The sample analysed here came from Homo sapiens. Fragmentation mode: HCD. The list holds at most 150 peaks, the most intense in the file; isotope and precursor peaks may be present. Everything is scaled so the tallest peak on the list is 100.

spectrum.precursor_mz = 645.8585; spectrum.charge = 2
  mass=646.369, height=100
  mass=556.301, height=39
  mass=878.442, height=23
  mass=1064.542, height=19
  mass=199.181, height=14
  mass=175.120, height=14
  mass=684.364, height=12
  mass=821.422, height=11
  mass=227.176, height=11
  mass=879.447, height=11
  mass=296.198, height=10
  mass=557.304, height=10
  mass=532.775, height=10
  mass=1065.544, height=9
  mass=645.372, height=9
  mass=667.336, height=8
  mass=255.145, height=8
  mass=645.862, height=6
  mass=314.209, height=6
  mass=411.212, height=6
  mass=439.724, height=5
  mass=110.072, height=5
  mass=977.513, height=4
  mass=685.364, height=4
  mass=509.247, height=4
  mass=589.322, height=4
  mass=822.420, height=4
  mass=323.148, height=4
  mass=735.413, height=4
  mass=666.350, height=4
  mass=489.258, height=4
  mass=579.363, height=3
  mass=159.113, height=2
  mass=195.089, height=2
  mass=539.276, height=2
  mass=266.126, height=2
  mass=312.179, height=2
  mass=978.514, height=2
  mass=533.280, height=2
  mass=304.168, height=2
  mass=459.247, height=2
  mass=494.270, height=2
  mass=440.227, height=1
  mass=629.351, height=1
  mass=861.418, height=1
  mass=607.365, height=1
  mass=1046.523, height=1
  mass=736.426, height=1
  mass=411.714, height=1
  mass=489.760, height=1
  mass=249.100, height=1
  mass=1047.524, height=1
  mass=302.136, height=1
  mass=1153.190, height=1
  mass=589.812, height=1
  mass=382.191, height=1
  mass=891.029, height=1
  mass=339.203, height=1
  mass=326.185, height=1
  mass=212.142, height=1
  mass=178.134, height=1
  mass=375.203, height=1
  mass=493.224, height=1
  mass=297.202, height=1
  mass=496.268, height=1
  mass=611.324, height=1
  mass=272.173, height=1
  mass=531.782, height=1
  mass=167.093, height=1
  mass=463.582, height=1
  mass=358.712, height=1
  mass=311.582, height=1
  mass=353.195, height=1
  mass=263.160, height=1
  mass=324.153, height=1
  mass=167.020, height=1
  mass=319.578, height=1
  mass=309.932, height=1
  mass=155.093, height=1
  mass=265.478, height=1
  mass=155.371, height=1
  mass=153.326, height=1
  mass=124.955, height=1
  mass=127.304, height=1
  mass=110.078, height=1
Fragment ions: 175.120 (y1), 312.179 (y2), 459.247 (y3), 556.301 (y4), 684.364 (y5), 821.422 (y6), 411.212 (y6++), 878.442 (y7), 439.724 (y7++), 977.513 (y8), 489.258 (y8++), 1064.542 (y9), 532.775 (y9++), 589.322 (y10++), 227.176 (b2), 314.209 (b3), 607.365 (b6), 735.413 (b7), 539.276 (y4-NH3), 667.336 (y5-NH3), 861.418 (y7-NH3), 1046.523 (y9-H2O), 296.198 (b3-H2O), 199.181 (a2), 579.363 (a6), 645.862 (parent++), 167.093 (int(GH-CO)), 195.089 (int(GH)), 266.126 (int(HQ)), 323.148 (int(GHQ)), 382.191 (int(PFH)), 110.072 (immonium H), 297.202 (b3-H2O iso1), 324.153 (int(GHQ) iso1), 411.714 (y6++ iso1), 440.227 (y7++ iso1), 489.760 (y8++ iso1), 533.280 (y9++ iso1), 557.304 (y4 iso1), 685.364 (y5 iso1), 822.420 (y6 iso1), 879.447 (y7 iso1), 978.514 (y8 iso1), 1047.524 (y9-H2O iso1), 1065.544 (y9 iso1)
Best match: LLSVGHQPFHR
Certainty: very strong, 99%
Modified residues: none | Calculated mass: 1289.6993 Da | Error: +2.4 ppm | Intensity explained: 64% | Cleavages seen: 10 of 10 | Source protein: Zinc finger protein 223 (ZNF223, Q9UK11) | Position in protein: 44-54 | Species: Homo sapiens